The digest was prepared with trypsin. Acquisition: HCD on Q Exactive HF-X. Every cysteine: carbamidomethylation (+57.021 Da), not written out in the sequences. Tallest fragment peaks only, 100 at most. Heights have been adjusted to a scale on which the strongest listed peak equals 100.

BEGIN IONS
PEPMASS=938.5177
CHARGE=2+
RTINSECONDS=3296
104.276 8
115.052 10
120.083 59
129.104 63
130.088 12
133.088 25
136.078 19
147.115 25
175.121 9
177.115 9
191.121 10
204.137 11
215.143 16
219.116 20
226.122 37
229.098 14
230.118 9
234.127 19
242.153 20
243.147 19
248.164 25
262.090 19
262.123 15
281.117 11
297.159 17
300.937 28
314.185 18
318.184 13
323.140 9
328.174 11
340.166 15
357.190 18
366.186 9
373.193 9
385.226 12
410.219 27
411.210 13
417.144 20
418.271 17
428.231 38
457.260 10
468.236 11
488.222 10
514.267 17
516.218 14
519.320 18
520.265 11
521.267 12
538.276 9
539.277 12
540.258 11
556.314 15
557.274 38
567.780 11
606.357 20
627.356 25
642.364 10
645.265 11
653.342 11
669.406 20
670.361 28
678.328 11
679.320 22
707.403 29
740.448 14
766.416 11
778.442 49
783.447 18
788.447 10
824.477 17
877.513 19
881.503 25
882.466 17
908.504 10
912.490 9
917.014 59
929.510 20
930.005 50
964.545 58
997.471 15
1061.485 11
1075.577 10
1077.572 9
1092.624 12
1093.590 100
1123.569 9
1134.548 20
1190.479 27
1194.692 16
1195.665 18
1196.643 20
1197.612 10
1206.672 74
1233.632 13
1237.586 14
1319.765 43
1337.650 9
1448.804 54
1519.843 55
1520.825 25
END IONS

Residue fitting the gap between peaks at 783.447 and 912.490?
The distance between the peaks is 129.043, which fits the residue mass of glutamate (E), 129.043.

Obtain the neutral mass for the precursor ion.
A neutral mass of 1875.021 Da follows from (m/z − 1.00728) × 2.

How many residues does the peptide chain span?
Number of residues: 18.

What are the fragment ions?
  147.12 y1 +K
  248.16 y2 +T
  418.27 y4 +GL
  519.32 y5 +T
  606.36 y6 +S
  707.40 y7 +T
  778.44 y8 +A
  877.51 y9 +V
  964.55 y10 +S
  1093.59 y11 +E
  1206.67 y12 +I
  1319.77 y13 +L
  1448.80 y14 +E
  1519.84 y15 +A
  824.48 y16++ +K
  881.50 y17++ +N
  115.05 b1 +(carb)-A
  229.10 b2 +N
  357.19 b3 +K
  428.23 b4 +A
  557.27 b5 +E
  670.36 b6 +L
  783.45 b7 +I
  912.49 b8 +E
  129.10 y1-H2O
  130.09 y1-NH3
  1075.58 y11-H2O
  340.17 b3-NH3
  410.22 b4-H2O
  766.42 b7-NH3
  642.36 a6
  929.51 parent-H2O++
  930.01 parent-NH3++
  215.14 int LT
  243.15 int NK
  314.19 int NKA

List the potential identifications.
- (carb)-ANKAELIESVATSTGLTK: 90%

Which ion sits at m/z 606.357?
The m/z 606.357 peak is y6, meaning the last 6 residues (STGLTK), charge 1+.

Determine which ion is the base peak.
That peak, m/z 1093.590, is y11: the last 11 residues (ESVATSTGLTK), charge 1+.

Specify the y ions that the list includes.
y1, y2, y4, y5, y6, y7, y8, y9, y10, y11, y12, y13, y14, y15, y16 and y17.

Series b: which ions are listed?
b1, b2, b3, b4, b5, b6, b7 and b8.